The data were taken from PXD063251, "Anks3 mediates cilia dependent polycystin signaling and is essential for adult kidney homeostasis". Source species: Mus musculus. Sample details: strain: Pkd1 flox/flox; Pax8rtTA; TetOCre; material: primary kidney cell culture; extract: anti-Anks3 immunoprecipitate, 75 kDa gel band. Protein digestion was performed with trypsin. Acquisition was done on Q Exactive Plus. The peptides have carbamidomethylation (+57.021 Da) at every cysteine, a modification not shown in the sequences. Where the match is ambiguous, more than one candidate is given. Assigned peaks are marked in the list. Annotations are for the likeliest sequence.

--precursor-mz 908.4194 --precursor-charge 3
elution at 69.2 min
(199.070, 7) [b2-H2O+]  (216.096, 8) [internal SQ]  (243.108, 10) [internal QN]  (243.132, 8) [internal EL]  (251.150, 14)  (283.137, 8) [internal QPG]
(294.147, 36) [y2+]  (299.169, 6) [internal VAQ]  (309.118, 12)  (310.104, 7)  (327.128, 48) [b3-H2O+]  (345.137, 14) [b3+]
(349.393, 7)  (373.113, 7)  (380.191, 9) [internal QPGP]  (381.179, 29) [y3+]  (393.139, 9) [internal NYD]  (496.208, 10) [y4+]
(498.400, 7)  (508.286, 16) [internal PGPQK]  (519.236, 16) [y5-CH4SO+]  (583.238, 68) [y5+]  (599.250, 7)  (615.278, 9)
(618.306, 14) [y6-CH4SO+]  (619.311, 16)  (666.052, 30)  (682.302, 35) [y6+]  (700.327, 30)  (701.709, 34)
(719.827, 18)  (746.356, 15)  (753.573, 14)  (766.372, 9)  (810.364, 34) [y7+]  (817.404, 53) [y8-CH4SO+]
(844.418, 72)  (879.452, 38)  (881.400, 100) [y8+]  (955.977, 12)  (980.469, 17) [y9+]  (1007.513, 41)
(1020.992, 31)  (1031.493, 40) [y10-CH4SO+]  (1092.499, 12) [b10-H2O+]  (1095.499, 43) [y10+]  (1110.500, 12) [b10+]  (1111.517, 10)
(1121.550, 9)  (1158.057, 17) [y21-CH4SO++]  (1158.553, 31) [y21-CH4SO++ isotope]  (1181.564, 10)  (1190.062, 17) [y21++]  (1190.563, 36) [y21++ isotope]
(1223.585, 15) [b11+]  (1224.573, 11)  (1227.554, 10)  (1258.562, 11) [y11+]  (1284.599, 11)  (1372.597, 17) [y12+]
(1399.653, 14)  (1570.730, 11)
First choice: ESQPGPQKEELQNYDVAQVSDSM(ox)K 99%
Chemical formula: C113H179N31O45S
Matched intensity: 61%
Backbone bonds with an ion: 14 of 23
Protein: Protein ecdysoneless homolog (Ecd, Q9CS74)
Species: Mus musculus
Order not shown by the fragments: E1-Q3, P4-E10, M23-K24